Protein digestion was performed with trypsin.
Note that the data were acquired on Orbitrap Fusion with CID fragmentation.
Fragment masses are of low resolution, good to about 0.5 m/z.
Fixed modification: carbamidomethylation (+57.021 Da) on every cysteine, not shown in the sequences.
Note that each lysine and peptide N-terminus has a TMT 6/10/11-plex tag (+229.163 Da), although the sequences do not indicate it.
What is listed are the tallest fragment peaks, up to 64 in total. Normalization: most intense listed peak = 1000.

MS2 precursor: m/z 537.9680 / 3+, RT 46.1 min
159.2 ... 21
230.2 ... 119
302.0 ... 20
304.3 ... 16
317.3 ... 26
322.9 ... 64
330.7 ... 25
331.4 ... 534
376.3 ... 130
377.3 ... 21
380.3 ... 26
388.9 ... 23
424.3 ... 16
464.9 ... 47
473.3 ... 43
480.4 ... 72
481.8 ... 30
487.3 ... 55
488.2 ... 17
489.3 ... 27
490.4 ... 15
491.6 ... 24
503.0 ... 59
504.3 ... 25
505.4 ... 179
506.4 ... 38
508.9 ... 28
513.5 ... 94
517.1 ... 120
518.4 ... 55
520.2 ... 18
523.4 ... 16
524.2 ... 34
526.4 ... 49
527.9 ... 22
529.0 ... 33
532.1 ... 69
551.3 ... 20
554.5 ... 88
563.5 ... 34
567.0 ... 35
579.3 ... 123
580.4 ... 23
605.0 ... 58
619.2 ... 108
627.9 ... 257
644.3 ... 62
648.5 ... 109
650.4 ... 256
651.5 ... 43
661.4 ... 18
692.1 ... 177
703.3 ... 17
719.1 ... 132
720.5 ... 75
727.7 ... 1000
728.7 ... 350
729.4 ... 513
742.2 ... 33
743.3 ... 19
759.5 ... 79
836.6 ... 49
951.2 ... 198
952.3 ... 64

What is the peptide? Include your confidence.
* SYVAWDREK | 99%

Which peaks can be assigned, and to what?
m/z 159.2: imm. W
m/z 317.3: b1
m/z 331.4: y3²⁺
m/z 376.3: y1
m/z 377.3: y1+i
m/z 388.9: y4²⁺
m/z 480.4: b2
m/z 481.8: y5²⁺
m/z 505.4: y2
m/z 506.4: y2+i
m/z 517.1: y6²⁺
m/z 551.3: a3
m/z 554.5: b7²⁺
m/z 567.0: y7²⁺
m/z 579.3: b3
m/z 580.4: b3+i
m/z 619.2: b8²⁺
m/z 648.5: y8²⁺
m/z 650.4: b4
m/z 651.5: b4+i
m/z 759.5: y4-NH3
m/z 836.6: b5

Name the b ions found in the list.
b1, b2, b3, b4, b5, b7 and b8.

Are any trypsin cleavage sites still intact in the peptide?
The number of missed sites is 1: after R7.

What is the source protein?
DNA-dependent protein kinase catalytic subunit (PRKDC, P78527), residues 882 to 890.

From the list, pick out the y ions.
y1, y2, y3, y4, y5, y6, y7 and y8.